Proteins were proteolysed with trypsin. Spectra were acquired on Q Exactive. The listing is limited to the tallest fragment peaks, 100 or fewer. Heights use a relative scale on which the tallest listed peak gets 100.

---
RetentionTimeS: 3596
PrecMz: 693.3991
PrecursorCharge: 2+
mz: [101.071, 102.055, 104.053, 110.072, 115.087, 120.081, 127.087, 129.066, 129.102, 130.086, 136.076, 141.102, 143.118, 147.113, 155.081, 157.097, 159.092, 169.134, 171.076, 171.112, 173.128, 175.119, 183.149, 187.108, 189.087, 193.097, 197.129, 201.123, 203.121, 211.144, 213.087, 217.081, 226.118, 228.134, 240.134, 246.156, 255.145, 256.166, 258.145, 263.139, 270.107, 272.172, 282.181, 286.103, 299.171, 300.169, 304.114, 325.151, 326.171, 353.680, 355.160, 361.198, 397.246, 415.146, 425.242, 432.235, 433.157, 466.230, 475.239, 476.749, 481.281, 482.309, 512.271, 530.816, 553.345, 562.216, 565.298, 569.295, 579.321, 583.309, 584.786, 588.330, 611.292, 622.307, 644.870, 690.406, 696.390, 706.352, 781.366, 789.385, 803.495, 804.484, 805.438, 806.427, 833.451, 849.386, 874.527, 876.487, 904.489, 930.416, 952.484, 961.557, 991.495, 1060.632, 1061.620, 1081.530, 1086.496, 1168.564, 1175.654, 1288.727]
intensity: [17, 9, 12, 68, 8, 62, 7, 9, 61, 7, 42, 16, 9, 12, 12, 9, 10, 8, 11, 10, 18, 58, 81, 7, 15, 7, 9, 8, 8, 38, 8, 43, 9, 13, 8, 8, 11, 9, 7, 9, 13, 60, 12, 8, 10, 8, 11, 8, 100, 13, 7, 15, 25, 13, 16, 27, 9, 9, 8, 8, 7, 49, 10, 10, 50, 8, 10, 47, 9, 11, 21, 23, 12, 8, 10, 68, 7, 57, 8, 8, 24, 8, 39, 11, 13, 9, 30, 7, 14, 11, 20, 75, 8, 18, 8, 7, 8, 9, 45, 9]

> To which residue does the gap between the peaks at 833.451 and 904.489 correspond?
Taking the difference yields 71.038, in agreement with alanine (A), residue mass 71.037.

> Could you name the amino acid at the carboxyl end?
Arginine (R).

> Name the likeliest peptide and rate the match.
{"PLDVSALHAPLPR": "99%"}

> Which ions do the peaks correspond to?
b(3) (326.171), a(2) (183.149), y(9) (961.557), Imm-H (110.072), y(6) (690.406), y(2) (272.172), y(1) (175.119), y(5) (553.345), y(4) (482.309), y(11) (1175.654), b(2) (211.144), y(8) (874.527), a(4) (397.246), y(7) (803.495), y(11)++ (588.330), y(10) (1060.632), b(4) (425.242), b(9) (904.489), b(8) (833.451), int(APL) (282.181), b(6) (583.309), y(2)-NH3 (255.145), y(10)++ (530.816), b(5) (512.271), y(12)++ (644.870), b(6)-H2O (565.298), y(11)-H2O++ (579.321), y(12) (1288.727), int(VSA-H2O) (240.134), y(9)++ (481.281), int(VS) (187.108), int(VSA) (258.145), b(7) (696.390)

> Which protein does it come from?
Fumarylacetoacetate hydrolase (MXAN_6349, Q1CYQ0), residues 65 to 77.

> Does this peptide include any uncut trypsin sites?
It has none.